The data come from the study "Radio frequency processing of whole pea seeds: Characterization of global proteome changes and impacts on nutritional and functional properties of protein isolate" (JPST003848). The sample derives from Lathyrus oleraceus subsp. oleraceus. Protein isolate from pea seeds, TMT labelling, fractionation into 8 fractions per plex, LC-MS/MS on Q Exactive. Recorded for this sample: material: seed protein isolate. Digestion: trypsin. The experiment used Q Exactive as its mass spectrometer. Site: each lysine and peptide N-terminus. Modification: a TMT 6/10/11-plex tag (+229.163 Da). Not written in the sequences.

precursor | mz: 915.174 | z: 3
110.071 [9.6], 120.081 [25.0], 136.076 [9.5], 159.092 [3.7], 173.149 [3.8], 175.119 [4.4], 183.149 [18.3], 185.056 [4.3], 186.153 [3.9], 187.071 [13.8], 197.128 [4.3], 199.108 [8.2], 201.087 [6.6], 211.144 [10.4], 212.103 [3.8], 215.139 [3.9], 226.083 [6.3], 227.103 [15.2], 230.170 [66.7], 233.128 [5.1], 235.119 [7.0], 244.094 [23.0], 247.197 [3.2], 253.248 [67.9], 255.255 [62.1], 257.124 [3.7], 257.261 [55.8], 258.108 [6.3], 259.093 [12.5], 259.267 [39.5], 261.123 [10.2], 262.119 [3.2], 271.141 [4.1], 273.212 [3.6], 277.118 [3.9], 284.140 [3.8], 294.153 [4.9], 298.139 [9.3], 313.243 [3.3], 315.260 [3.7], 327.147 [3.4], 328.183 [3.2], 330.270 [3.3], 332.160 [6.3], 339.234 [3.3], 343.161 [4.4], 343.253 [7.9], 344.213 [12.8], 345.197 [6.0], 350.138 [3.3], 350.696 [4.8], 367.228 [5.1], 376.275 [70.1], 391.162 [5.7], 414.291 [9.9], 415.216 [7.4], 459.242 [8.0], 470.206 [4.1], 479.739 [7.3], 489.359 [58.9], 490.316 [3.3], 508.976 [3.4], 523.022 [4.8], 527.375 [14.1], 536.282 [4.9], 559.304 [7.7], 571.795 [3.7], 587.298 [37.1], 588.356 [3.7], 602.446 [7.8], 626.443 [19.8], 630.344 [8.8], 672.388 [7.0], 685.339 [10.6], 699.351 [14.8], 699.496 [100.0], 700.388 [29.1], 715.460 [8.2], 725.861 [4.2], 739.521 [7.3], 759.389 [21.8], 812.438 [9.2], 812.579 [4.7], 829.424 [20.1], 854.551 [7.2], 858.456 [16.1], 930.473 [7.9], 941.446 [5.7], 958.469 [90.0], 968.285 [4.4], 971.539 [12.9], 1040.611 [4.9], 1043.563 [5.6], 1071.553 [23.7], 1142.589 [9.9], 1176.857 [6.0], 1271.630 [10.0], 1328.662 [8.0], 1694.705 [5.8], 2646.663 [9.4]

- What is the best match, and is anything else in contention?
  DNQIEEIAEGVNEFNIPIIK 0.99

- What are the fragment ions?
  y1: 376.275
y2: 489.359
y3: 602.446
y4: 699.496
y5: 812.579
b1: 345.197
b2: 459.242
b3: 587.298
b4: 700.388
b5: 829.424
b6: 958.469
b7: 1071.553
b8: 1142.589
b9: 1271.630
b10: 1328.662
b6-NH3: 941.446
a3: 559.304
a4: 672.388
a6: 930.473
a7: 1043.563
int. AEG: 258.108
int. GVN: 271.141
int. VNE: 343.161
int. NEF: 391.162
Imm-F: 120.081
tag ion: 230.170

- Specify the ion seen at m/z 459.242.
  m/z 459.242: b2, the first 2 residues (DN), charge 1+.

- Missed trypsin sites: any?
  No site was missed.

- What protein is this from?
  Amidase domain-containing protein (KIW84_071051, A0A9D4ZVD8, Pisum sativum), residues 91 to 110.